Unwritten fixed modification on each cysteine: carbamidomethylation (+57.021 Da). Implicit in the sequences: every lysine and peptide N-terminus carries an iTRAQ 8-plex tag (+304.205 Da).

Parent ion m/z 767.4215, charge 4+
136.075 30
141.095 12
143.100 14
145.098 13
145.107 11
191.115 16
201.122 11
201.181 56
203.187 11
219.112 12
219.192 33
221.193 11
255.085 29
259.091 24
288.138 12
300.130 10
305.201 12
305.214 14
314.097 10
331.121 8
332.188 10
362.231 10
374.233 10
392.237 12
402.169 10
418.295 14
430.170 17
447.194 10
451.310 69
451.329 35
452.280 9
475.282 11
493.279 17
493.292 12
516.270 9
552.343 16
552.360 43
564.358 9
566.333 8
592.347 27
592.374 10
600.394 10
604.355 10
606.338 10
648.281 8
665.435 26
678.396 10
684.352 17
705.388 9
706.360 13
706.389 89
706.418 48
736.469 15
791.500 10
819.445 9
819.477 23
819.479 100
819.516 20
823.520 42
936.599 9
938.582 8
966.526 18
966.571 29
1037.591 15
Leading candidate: STVNLFASNEVAFNNAFISAITK
Assignment confidence: 90%
Other contenders: none
Mods: only the fixed ones; Chemical formula: C125[13C]14H220N34[15N]2O41; Calculated mass: 3065.6647 Da; Explained intensity: 30%; Cleavages seen: 8 of 22; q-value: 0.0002; Source protein: Peroxidase (Ahy_B01g055054, A0A445AUY4); Protein positions: 284-306; Precursor neutral mass: 3065.657 Da; Order not shown by the fragments: S1-T2, V3-L5, S8-F17, S19-I21
Fragment assignments: int. NNA = 300.130; tag ion = 305.214; int. SNE = 331.121; int. AFNN = 447.194; y1 = 451.310; b2-18 = 475.282; b2 = 493.292; y2 = 552.360; a3 = 564.358; b5 = 819.479; y5 = 823.520; y6 = 936.599; b6 = 966.571; b7 = 1037.591

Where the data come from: Material from Arachis hypogaea was analysed. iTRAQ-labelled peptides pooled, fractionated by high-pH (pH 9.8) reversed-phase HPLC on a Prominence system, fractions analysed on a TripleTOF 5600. Sample conditions: run type: fraction series; material: shell; extract: high-pH reversed-phase peptide fraction; itraq channels: mixed treatment conditions. Proteolytic enzyme: trypsin. Spectrometer: TripleTOF 5600.